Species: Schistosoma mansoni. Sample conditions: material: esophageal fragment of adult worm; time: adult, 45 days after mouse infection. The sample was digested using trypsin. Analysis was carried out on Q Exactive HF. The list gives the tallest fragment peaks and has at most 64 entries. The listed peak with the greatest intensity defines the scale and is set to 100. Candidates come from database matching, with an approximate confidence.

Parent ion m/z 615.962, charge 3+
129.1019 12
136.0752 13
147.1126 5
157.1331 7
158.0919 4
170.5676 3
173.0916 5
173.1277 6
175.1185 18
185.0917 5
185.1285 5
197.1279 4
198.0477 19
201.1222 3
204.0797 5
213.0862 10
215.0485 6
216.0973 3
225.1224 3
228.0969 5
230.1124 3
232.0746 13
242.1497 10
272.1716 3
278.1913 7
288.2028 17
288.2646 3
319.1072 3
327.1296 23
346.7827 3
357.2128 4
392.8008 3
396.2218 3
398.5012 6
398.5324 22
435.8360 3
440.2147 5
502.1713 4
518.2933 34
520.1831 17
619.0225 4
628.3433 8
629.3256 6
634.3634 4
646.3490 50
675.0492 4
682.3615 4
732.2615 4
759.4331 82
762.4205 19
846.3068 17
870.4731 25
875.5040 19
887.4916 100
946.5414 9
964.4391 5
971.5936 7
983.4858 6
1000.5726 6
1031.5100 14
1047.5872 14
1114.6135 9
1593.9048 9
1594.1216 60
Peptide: AC(+57.02)SSNPDNIQLQTELR (confidence 99%)
Formula: C74H124N24O29S
Theoretical neutral mass: 1844.8687 Da
Matched intensity: 59%
Neutral mass: 1844.864 Da
Annotation:
175.1185 y1
288.2028 y2
518.2933 y4
646.3490 y5
759.4331 y6
887.4916 y7
1000.5726 y8
1114.6135 y9
232.0746 b2
319.1072 b3
520.1831 b5
732.2615 b7
846.3068 b8
158.0919 y1-NH3
628.3433 y5-H2O
629.3256 y5-NH3
870.4731 y7-NH3
502.1713 b5-H2O
204.0797 a2
185.0917 internal PD-CO
213.0862 internal PD
230.1124 internal QT
242.1497 internal IQ
327.1296 internal NPD
440.2147 internal PDNI